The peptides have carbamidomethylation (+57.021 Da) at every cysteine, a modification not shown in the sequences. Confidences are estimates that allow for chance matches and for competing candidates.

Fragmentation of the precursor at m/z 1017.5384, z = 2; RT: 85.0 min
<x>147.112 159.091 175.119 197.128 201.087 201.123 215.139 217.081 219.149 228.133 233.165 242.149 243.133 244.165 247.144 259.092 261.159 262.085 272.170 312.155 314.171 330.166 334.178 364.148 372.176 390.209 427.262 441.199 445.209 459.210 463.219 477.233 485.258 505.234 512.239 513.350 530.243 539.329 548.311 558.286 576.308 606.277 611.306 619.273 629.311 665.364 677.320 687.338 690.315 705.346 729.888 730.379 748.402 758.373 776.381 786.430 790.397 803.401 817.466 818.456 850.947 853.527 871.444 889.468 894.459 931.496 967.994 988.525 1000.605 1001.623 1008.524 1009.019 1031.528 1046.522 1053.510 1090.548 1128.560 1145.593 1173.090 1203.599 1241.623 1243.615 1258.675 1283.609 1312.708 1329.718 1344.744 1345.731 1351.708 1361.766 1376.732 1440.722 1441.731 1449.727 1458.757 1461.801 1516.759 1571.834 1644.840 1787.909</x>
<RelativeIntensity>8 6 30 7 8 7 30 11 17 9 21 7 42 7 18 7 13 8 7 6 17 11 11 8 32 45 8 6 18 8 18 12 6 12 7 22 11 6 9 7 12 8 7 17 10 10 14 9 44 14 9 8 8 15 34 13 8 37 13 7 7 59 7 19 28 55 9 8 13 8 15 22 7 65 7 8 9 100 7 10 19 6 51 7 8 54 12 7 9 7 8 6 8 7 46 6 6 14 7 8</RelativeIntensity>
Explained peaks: 175.119: y1 | 201.087: int(EA) | 215.139: int(EL-CO) | 217.081: int(SE) | 219.149: a2 | 243.133: int(EL) | 247.144: b2 | 312.155: int(SEL-H2O) | 314.171: int(LEA) | 330.166: int(SEL) | 334.178: b3 | 364.148: int(FSE) | 372.176: int(ELE) | 390.209: y3 | 445.209: b4-H2O | 459.210: int(SELE) | 463.219: b4 | 477.233: int(FSEL) | 505.234: y4 | 548.311: a5 | 558.286: b5-H2O | 576.308: b5 | 619.273: y5 | 665.364: y12²⁺ | 687.338: b6-H2O | 690.315: y6 | 705.346: b6 | 729.888: y13²⁺ | 758.373: b7-H2O | 776.381: b7 | 786.430: y14²⁺ | 803.401: y7 | 850.947: y15²⁺ | 871.444: b8-H2O | 889.468: b8 | 894.459: y16²⁺ | 931.496: y8 | 967.994: y17²⁺ | 988.525: b9 | 1008.524: prec-H2O²⁺ | 1009.019: prec-NH3²⁺ | 1046.522: y9 | 1128.560: y10-NH3 | 1145.593: y10 | 1258.675: y11 | 1329.718: y12 | 1344.744: b12 | 1441.731: y13-NH3 | 1458.757: y13 | 1571.834: y14 | 1644.840: b15 | 1787.909: y16
Suggested sequence: VFSELEAIVDKLANDSQR (0.90)
Formula: C88H144N24O31; Mass error: +9.5 ppm; Matched intensity: 70%; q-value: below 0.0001; Measured neutral mass: 2033.062 Da; Order taken from the database: S16-Q17

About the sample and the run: Sample species: Nasonia vitripennis. Protease for the digest: trypsin. Run on Q Exactive HF.